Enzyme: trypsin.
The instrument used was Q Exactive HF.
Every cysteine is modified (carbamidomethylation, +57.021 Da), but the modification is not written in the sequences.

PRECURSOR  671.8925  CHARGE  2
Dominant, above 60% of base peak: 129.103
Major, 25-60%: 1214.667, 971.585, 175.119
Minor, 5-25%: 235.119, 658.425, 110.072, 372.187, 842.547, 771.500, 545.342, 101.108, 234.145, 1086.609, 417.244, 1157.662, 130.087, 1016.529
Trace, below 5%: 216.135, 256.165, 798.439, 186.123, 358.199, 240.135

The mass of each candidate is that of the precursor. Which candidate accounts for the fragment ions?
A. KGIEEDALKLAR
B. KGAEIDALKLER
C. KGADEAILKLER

C = KGADEAILKLER. Matched b and y ions: 5 for A, 9 for B and 13 for C.

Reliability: high, 90%
Ion assignments:
- a1, 101.108
- y1, 175.119
- b2, 186.123
- b3-NH3, 240.135
- b4, 372.187
- y3, 417.244
- y4, 545.342
- y5, 658.425
- y6, 771.500
- b8, 798.439
- y7, 842.547
- y8, 971.585
- y9, 1086.609
- y10, 1157.662
- y11, 1214.667